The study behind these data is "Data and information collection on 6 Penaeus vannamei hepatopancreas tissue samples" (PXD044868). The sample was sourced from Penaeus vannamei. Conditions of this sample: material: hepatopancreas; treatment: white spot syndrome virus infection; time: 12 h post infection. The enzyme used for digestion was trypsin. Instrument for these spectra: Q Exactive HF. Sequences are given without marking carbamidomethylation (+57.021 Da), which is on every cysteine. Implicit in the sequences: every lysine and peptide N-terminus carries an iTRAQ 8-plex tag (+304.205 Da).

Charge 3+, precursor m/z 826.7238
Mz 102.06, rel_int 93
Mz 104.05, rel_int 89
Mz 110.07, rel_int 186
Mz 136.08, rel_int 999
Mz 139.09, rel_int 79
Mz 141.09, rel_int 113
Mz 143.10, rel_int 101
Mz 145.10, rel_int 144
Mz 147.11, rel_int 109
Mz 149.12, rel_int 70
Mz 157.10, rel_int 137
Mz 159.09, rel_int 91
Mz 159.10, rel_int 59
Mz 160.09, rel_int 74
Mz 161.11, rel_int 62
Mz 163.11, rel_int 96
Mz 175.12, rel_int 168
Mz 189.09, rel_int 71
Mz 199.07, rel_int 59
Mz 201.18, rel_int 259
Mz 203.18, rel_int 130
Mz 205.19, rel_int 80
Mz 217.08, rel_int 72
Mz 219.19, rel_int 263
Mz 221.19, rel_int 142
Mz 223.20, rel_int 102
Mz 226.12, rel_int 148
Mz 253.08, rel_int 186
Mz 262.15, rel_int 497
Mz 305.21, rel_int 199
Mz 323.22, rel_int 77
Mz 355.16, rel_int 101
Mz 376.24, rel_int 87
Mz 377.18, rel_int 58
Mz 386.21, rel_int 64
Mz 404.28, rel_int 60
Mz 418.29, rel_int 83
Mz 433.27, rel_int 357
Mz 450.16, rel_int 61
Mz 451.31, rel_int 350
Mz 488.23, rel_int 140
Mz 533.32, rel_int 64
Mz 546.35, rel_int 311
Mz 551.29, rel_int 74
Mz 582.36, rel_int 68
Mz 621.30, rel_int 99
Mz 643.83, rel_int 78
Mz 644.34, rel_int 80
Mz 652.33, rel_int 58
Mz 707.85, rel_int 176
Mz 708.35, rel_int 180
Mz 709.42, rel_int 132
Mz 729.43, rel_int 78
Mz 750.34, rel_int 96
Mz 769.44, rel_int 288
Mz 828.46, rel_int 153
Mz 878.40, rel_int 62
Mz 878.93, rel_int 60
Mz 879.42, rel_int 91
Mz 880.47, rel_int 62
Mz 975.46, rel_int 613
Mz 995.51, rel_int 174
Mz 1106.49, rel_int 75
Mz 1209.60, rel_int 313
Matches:
1. QIYGNDVDYMPQEMLDSR (0.99)
Modified residues: only the fixed ones
Formula: C99[13C]7H164N27[15N]O36S2
Error: -0.6 ppm
Explained intensity: 48%
Bond coverage: 14 of 17
Taxon: Penaeus vannamei
Neutral mass: 2477.150 Da
Fragment matches: {"136.08": "imm. Y", "975.46": "y8", "262.15": "y2", "433.27": "b1", "1209.60": "b8", "546.35": "b2", "995.51": "b6", "175.12": "y1", "226.12": "PQ internal", "488.23": "y8²⁺", "709.42": "b3", "355.16": "PQE internal", "621.30": "y5", "750.34": "y6", "102.06": "imm. E", "104.05": "imm. M", "1106.49": "y9", "880.47": "b5", "878.40": "y7", "450.16": "YGND internal", "377.18": "y3"}